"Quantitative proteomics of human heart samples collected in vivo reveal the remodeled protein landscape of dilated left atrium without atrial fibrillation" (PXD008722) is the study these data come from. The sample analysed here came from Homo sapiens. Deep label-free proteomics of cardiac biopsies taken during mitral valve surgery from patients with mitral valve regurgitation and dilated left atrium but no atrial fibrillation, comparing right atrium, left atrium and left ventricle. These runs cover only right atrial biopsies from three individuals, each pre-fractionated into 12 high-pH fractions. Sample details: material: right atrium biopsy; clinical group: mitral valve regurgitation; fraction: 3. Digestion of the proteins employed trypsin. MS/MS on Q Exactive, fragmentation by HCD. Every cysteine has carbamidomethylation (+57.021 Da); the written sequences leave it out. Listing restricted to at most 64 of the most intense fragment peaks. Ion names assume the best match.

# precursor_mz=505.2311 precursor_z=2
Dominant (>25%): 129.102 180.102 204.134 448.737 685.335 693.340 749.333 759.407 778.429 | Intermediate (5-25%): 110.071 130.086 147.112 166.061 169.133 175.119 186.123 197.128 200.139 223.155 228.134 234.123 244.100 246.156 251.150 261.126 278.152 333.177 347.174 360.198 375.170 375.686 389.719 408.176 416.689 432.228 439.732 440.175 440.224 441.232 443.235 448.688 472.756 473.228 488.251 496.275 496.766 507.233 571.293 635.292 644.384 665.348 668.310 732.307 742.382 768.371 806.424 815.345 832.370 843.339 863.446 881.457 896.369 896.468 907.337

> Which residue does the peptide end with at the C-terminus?
Arginine (R).

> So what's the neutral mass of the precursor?
The m/z less the proton mass (1.00728), all multiplied by 2, is 1008.448 Da.

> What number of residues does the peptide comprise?
It has 8 residues.

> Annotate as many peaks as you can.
[(175.119, "y1"), (197.128, "b2-CH4SO"), (246.156, "y2"), (261.126, "b2"), (347.174, "a3"), (360.198, "y3"), (375.170, "b3"), (416.689, "y7-CH4SO++"), (440.175, "y7-NH3++"), (443.235, "y4-CH4SO"), (448.688, "y7++"), (473.228, "precursor-CH4SO++"), (507.233, "y4"), (571.293, "y5-CH4SO"), (635.292, "y5"), (685.335, "y6-CH4SO"), (732.307, "y6-NH3"), (749.333, "y6"), (832.370, "y7-CH4SO"), (896.369, "y7")]

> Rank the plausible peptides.
LM[+15.9949]NQM[+15.9949]NAR (prob. 99%)
Probably co-isolated: IHDRGNIGK, 2+, precursor 505.28. Ions: y1 147.112, y2 204.134, b2 251.150, y6 644.384, b6 693.340, y7 759.407, b7 806.424, b8 863.446, y8 896.468